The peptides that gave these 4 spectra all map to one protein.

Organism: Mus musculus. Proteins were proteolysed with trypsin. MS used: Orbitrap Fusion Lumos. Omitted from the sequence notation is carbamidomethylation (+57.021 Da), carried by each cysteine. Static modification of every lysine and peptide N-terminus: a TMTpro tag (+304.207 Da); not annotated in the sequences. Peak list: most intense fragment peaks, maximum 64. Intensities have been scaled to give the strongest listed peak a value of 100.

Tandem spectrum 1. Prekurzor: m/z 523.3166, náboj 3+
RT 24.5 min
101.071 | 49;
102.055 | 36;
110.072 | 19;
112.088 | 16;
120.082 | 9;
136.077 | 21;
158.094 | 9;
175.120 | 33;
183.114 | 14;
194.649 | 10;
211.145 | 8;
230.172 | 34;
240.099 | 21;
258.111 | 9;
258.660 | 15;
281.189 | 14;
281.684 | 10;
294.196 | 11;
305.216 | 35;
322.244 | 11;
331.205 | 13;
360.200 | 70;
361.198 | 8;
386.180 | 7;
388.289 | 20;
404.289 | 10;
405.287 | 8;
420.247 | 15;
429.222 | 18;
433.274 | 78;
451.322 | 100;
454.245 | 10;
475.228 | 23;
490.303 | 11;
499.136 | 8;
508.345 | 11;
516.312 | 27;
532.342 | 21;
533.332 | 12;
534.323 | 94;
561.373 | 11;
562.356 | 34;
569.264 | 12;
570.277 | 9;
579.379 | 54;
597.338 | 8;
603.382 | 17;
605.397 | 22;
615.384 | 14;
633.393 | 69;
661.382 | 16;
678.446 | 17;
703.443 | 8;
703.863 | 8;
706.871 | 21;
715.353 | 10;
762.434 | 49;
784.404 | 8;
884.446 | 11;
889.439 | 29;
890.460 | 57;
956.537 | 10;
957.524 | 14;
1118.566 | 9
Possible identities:
1. QTVEQVQK, 99%
Ions assigned: 451.322 -> y1 +K, 579.379 -> y2 +Q, 678.446 -> y3 +V, 433.274 -> b1 +Q, 534.323 -> b2 +T, 633.393 -> b3 +V, 762.434 -> b4 +E, 561.373 -> y2-H2O, 562.356 -> y2-NH3, 281.684 -> y2-NH3^2, 516.312 -> b2-H2O, 615.384 -> b3-H2O, 605.397 -> a3, 101.071 -> imm(Q), 102.055 -> imm(E), 305.216 -> whole tag

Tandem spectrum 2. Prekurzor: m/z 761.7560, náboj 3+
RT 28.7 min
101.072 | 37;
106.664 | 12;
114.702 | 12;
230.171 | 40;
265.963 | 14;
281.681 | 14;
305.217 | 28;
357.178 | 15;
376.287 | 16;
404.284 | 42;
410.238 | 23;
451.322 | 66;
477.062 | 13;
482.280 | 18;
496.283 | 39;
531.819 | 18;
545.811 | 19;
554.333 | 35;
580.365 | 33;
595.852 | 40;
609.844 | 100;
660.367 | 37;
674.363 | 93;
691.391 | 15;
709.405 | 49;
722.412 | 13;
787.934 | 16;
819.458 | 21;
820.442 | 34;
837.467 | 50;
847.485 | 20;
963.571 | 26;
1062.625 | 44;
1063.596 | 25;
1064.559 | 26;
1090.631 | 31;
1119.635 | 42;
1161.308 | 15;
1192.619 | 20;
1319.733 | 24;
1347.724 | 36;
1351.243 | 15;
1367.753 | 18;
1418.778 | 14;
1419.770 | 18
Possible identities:
1. RGTVEGSVQEVQEEK, 99%
Ions assigned: 451.322 -> y1 +K, 580.365 -> y2 +E, 709.405 -> y3 +E, 837.467 -> y4 +Q, 847.485 -> b5, 496.283 -> b7^2 +GS, 1090.631 -> b8 +V, 545.811 -> b8^2, 609.844 -> b9^2 +Q, 1347.724 -> b10 +E, 674.363 -> b10^2, 787.934 -> b12^2 +VQ, 281.681 -> y2-H2O^2, 691.391 -> y3-H2O, 819.458 -> y4-H2O, 820.442 -> y4-NH3, 410.238 -> y4-H2O^2, 1062.625 -> a8, 1319.733 -> a10, 357.178 -> internal VQE, 101.072 -> imm(Q), 305.217 -> whole tag

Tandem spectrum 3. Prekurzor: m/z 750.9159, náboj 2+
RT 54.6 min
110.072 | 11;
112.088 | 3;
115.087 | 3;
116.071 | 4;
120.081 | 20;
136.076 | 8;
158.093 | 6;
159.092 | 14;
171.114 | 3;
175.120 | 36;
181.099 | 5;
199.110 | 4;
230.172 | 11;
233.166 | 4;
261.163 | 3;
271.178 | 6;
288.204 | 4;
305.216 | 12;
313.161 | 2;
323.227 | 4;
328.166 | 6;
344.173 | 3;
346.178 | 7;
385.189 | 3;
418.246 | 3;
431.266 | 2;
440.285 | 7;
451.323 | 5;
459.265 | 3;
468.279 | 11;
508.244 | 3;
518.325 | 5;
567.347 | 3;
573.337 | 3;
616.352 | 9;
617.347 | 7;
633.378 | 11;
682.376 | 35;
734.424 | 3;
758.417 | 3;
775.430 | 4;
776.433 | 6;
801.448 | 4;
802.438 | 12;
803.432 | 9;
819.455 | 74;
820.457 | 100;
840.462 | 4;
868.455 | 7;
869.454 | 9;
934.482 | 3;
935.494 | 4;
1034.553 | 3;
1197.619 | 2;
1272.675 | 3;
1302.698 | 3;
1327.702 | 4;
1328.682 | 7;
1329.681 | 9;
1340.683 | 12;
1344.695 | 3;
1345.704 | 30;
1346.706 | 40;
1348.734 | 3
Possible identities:
1. YVDWPTFLR, 99%
Ions assigned: 175.120 -> y1 +R, 288.204 -> y2 +L, 633.378 -> y5 +PTF, 819.455 -> y6 +W, 934.482 -> y7 +D, 468.279 -> b1 +Y, 567.347 -> b2 +V, 682.376 -> b3 +D, 868.455 -> b4 +W, 158.093 -> y1-NH3, 271.178 -> y2-NH3, 418.246 -> y3-NH3, 616.352 -> y5-NH3, 801.448 -> y6-H2O, 440.285 -> a1, 840.462 -> a4, 171.114 -> internal PT-CO, 181.099 -> internal PT-H2O, 199.110 -> internal PT, 233.166 -> internal FL-CO, 261.163 -> internal FL, 328.166 -> internal PTF-H2O, 346.178 -> internal PTF, 385.189 -> internal WPT, 459.265 -> internal PTFL, 112.088 -> imm(R-NH3), 120.081 -> imm(F), 136.076 -> imm(Y), 159.092 -> imm(W), 305.216 -> whole tag

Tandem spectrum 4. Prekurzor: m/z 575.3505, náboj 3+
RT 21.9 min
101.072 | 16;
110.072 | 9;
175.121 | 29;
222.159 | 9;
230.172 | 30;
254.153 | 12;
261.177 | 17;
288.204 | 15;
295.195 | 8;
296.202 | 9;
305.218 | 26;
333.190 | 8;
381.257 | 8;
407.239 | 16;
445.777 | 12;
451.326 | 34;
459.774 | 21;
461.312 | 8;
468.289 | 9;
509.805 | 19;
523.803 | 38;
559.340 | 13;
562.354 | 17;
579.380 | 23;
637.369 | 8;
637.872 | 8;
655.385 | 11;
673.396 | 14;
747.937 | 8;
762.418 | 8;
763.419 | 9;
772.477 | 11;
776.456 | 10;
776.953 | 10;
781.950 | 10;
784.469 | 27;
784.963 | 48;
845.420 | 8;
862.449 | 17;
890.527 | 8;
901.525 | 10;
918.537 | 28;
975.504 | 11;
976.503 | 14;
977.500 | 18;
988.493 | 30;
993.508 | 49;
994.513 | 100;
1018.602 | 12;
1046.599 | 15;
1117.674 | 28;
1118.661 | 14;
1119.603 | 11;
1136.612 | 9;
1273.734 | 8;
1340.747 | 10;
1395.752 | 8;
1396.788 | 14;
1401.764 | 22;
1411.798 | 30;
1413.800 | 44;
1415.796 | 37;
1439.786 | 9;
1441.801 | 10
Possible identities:
1. RQTVEQVQK, 99%
Ions assigned: 451.326 -> y1 +K, 579.380 -> y2 +Q, 468.289 -> y5^2 +EQV, 461.312 -> b1 +R, 295.195 -> b2^2 +Q, 918.537 -> b5 +TVE, 459.774 -> b5^2, 1046.599 -> b6 +Q, 523.803 -> b6^2, 1273.734 -> b8 +VQ, 637.369 -> b8^2, 562.354 -> y2-NH3, 1117.674 -> y7-H2O, 1118.661 -> y7-NH3, 559.340 -> y7-H2O^2, 673.396 -> b3-NH3, 772.477 -> b4-NH3, 901.525 -> b5-NH3, 1018.602 -> a6, 101.072 -> imm(Q), 305.218 -> whole tag, 637.872 -> b8^2 iso1

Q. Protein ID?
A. PHD finger protein 24 (Phf24, Q80TL4).

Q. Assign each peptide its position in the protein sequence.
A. RQTVEQVQK (8-16), QTVEQVQK (9-16), RGTVEGSVQEVQEEK (45-59), YVDWPTFLR (370-378).

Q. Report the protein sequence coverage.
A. They cover 8% of the protein, 33 of its 400 residues.